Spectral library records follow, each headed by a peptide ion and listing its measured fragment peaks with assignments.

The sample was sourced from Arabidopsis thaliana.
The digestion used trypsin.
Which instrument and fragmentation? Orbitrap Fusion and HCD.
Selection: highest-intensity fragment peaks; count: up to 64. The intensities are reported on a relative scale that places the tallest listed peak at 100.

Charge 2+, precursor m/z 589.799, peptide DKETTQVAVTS
84.081 3% [Imm-K-NH3], 101.071 3% [Imm-Q]
106.050 10% [y1], 129.102 12%
143.118 7% [int. VA-CO], 145.061 3%
171.076 10%, 171.113 9% [int. VA]
173.128 9% [int. VT-CO], 181.629 6%
189.087 30% [y2-H2O], 201.123 21% [int. VT]
207.097 100% [y2], 209.092 3%
226.118 9% [b2-H2O], 230.113 6% [int. TQ]
244.129 11% [b2], 270.145 4%
272.160 10% [int. AVT], 288.155 5% [y3-H2O]
306.165 4% [y3], 343.160 9% [b6-H2O²⁺]
352.166 9% [b6²⁺], 355.161 6% [b3-H2O]
359.192 7% [y4-H2O], 373.172 8% [b3]
387.700 5%, 392.695 4% [b7-H2O²⁺]
401.701 20% [b7²⁺], 428.213 6% [b8-H2O²⁺]
430.228 4% [int. TTQV], 437.219 14% [b8²⁺]
442.191 4%, 456.209 3% [b4-H2O]
474.219 7% [b4], 501.263 4%
537.275 10% [b10²⁺], 541.261 5%
543.275 5%, 557.257 6% [b5-H2O]
559.269 5%, 575.265 5% [b5]
580.789 4% [p-H2O²⁺], 600.331 3%
612.296 4%, 630.308 5%
685.315 6% [b6-H2O], 686.301 6% [b6-NH3]
703.323 33% [b6], 766.373 3%
774.371 11%, 784.377 7% [b7-H2O]
785.366 5% [b7-NH3], 802.391 39% [b7]
837.408 4%, 838.396 4%
845.433 4% [a8], 855.417 12% [b8-H2O]
856.408 8% [b8-NH3], 863.412 3%
873.427 65% [b8], 944.502 4% [a9]
954.482 7% [b9-H2O], 972.493 30% [b9]
P(correct): 99%

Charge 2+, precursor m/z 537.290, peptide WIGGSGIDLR
86.043 2%, 86.049 1%
86.096 12% [Imm-L/I], 120.081 1%
130.065 8%, 132.080 5%
136.075 7%, 141.102 3%
143.118 1%, 144.081 3%
159.091 24% [Imm-W], 170.060 10%
173.128 15%, 175.119 8% [y1]
181.631 3%, 187.086 9%
200.142 13%, 201.123 5%
201.142 3%, 210.127 2%
227.154 7%, 228.135 2% [int. IGG]
255.149 27%, 272.141 2%
272.176 69% [a2], 283.144 4%
288.203 40% [y2], 300.170 5% [b2]
312.170 5%, 340.164 4%
343.141 1%, 344.193 1%
361.247 1%, 383.203 3%
386.204 1% [y3-NH3], 400.230 8%
403.230 3% [y3], 487.214 1%
513.313 5%, 517.330 4%
528.316 2%, 528.777 2% [p-NH3²⁺]
546.268 2%, 573.334 6% [y5]
617.306 2%, 630.415 2%
641.398 2%, 660.366 4% [y6]
699.389 4%, 717.386 10% [y7]
732.368 2%, 740.464 2%
746.350 2%, 756.399 3% [y8-H2O]
757.384 2% [y8-NH3], 774.407 100% [y8]
774.527 2%, 786.416 4%
817.381 3%, 844.448 2%
845.449 3%, 846.451 3%
873.453 14%, 887.490 16% [y9]
P(correct): 99%

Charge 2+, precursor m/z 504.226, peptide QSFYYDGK
84.044 17% [Imm-Q-NH3], 84.080 20% [Imm-K-NH3]
86.096 17%, 101.071 12% [a1]
120.071 4%, 120.080 100% [Imm-F]
126.055 9%, 129.066 3%
129.102 32% [y1-H2O], 130.086 11% [y1-NH3]
136.075 94% [Imm-Y], 147.112 15% [y1]
153.066 3%, 170.092 14%
171.076 13%, 173.129 4%
180.076 4%, 181.620 5%
181.638 5%, 186.124 13% [y2-H2O]
187.108 6% [y2-NH3], 188.103 9% [a2]
198.087 24% [b2-H2O], 199.072 8% [b2-NH3]
201.123 4%, 204.134 92% [y2]
207.113 6%, 216.098 9% [b2]
279.098 3% [int. YD], 283.144 21% [int. FY-CO]
299.139 8%, 300.133 3%
301.114 3%, 301.149 5% [y3-H2O]
311.139 10% [int. FY], 318.145 3%
319.162 43% [y3], 327.141 10%
328.131 6%, 336.118 3% [int. YDG]
345.156 15% [b3-H2O], 346.140 5% [b3-NH3]
403.201 3%, 442.161 5% [int. YYD]
464.216 9% [y4-H2O], 480.224 9%
482.226 71% [y4], 486.217 6%
495.223 51% [p-H2O²⁺], 508.220 14% [b4-H2O]
590.363 3%, 627.273 4% [y5-H2O]
643.287 5%, 645.289 59% [y5]
671.280 3% [b5-H2O], 786.309 19% [b6-H2O]
792.359 23% [y6], 806.432 4%
807.434 5%, 843.336 3% [b7-H2O]
861.354 3%, 879.389 10% [y7]
894.458 4%, 1017.659 3%
P(correct): 99%